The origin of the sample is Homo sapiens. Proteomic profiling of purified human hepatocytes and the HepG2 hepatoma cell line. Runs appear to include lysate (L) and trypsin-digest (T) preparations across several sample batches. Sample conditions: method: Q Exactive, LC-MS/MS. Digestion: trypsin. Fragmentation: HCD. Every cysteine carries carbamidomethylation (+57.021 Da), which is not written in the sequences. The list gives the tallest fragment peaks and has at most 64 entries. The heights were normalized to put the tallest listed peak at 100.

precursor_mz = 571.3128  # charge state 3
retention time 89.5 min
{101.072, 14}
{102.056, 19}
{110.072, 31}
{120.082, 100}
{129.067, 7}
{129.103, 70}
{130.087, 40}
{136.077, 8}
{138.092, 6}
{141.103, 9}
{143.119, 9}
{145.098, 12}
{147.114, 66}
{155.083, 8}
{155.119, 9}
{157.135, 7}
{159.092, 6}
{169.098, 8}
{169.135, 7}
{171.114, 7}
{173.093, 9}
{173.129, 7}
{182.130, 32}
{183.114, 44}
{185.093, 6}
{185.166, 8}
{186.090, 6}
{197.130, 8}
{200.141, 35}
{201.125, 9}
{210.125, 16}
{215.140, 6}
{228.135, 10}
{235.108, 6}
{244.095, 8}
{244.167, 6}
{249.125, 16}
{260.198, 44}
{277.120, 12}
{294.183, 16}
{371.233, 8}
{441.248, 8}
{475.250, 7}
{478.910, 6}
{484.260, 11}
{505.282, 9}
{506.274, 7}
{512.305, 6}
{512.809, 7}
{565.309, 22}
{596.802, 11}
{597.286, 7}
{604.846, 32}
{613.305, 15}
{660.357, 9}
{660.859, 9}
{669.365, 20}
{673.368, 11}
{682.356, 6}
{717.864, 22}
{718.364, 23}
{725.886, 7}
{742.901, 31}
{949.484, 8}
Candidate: QVFEGQN[+0.9840]RIHLEIK
How sure: fairly high, 85%
Alternative assignments: QVFEGQ[+0.9840]NRIHLEIK [very low, 5%]
Modified residues: deamidation on N7; Chemical formula: C76H122N22O23; Calculated monoisotopic mass: 1710.9053 Da; Protein: Protein ERGIC-53 (LMAN1, P49257); Location: 333-346; Organism: Homo sapiens; Neutral mass: 1710.917 Da
Assignments (top candidate): a1 = 101.072, E immonium = 102.056, H immonium = 110.072, F immonium = 120.082, y1-H2O = 129.103, y1-NH3 = 130.087, y1 = 147.114, internal GQ = 186.090, a2 = 200.141, b2-H2O = 210.125, b2 = 228.135, internal QN[+0.9840] = 244.095, internal FE-CO = 249.125, y2 = 260.198, internal FE = 277.120, y3-H2O = 371.233, y8 2+ = 512.305, y8 2+ 13C = 512.809, p-H2O 3+ = 565.309, b10-H2O 2+ = 596.802, b10-NH3 2+ = 597.286, y10 2+ = 604.846, y11-H2O 2+ = 660.357, y11-NH3 2+ = 660.859, y11 2+ = 669.365, b12-H2O 2+ = 717.864, b12-NH3 2+ = 718.364, y12 2+ = 742.901